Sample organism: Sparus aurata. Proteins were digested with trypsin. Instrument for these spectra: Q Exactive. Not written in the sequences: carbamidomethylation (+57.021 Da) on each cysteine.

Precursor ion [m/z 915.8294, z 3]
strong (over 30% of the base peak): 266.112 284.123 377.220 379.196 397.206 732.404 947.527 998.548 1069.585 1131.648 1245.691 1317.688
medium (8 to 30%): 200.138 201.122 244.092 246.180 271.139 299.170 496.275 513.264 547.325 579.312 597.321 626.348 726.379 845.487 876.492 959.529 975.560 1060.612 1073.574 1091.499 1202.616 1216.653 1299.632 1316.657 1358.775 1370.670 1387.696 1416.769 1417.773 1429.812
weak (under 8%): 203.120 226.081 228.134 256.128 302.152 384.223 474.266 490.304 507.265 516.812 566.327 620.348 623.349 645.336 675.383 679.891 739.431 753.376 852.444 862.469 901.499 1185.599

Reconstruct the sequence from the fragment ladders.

Converting the precursor at m/z 915.8294 (3+) to neutral mass gives 2744.466 Da.

For the y series, read from the C-terminus and start from water plus a proton (19.018):
y2 246.180: +227.162 = tentatively K + V, order unknown
y3 377.220: +131.040 = M
y4 490.304: +113.084 = L/I
y5 547.325: +57.021 = G
y6 675.383: +128.058 = Q
y7 732.404: +57.021 = G
y8 845.487: +113.083 = L/I
y9 959.529: +114.042 = N
y10 1073.574: +114.045 = N
y11 1202.616: +129.042 = E
y12 1316.657: +114.041 = N
y13 1387.696: +71.039 = A
Last y ion to whole peptide (MH+): 1357.78 = residues not identified by this step

Stepping through the b ions from the N-terminus, beginning from a proton (1.007):
b(n) 271.139: +270.132 = tentatively N + R, order unknown
b(n) 384.223: +113.084 = L/I
b(n) 513.264: +129.041 = E
b(n) 626.348: +113.084 = L/I
b(n) 739.431: +113.083 = L/I
b(n) 876.492: +137.061 = H
b(n) 947.527: +71.035 = A
b(n) 1060.612: +113.085 = L/I
b(n) 1131.648: +71.036 = A
b(n) 1245.691: +114.043 = N
b(n) 1358.775: +113.084 = L/I
b(n) 1429.812: +71.037 = A

Sequence with mass gaps: [gap 270.132]LELLHALANLANENNLGQGLM[gap 227.162]. L is written for L/I.

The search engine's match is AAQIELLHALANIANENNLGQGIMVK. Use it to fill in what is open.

Gap 270.132 -> AAQ (270.133)
Gap 227.162 -> VK (227.163)
Whole peptide: calculated 2744.464 Da, measured 2744.466.

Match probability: 0.99
Annotated peaks:
246.180 → y2
377.220 → y3
490.304 → y4
547.325 → y5
675.383 → y6
732.404 → y7
845.487 → y8
959.529 → y9
1073.574 → y10
1202.616 → y11
1316.657 → y12
1387.696 → y13
271.139 → b3
384.223 → b4
513.264 → b5
626.348 → b6
739.431 → b7
876.492 → b8
947.527 → b9
474.266 → b9^2+
1060.612 → b10
1131.648 → b11
566.327 → b11^2+
1245.691 → b12
623.349 → b12^2+
1358.775 → b13
679.891 → b13^2+
1429.812 → b14
1185.599 → y11-17
1299.632 → y12-17
1370.670 → y13-17
200.138 → internal NI-28
226.081 → internal NE-18
228.134 → internal NI
244.092 → internal NE
299.170 → internal LAN
302.152 → internal GIM